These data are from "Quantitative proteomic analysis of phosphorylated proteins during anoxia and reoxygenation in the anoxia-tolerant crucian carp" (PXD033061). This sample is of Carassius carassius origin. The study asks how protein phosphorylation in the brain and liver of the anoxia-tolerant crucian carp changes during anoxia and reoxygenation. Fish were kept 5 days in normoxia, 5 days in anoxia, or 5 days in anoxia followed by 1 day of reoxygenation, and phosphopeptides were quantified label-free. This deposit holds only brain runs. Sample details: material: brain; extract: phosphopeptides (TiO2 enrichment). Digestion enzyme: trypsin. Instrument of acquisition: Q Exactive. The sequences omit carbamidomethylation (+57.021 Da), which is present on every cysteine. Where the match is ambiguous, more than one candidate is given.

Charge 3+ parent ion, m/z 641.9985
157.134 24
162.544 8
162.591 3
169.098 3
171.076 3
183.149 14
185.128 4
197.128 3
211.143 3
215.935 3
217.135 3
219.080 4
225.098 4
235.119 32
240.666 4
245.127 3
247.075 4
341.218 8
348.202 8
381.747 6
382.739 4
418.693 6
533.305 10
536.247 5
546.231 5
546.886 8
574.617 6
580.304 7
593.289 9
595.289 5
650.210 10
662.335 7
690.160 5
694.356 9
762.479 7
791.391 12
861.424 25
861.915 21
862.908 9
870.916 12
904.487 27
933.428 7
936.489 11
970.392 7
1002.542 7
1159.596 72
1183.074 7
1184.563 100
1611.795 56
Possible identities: {"ALQDISHPLSAEESALSR": "90%"}
Modifications: none
Formula: C81H134N24O30
Calculated mass: 1922.9698 Da
Precursor mass error: +2.0 ppm
Intensity explained: 39%
Protein match: Sorting nexin-30 (snx30, A0A6P6KS12)
Residues: 16-33
Order taken from the database: A1-L2, D4-H7, P8-A11, S14-R18
Peak labels: 1159.60 = y11 | 1611.80 = y15 | 861.42 = y16-H2O^2 | 157.13 = a2 | 861.92 = y16-NH3^2 | 791.39 = y7 | 533.31 = y5 | 348.20 = int. HPL | 580.30 = y11^2 | 185.13 = b2 | 245.13 = y2-NH3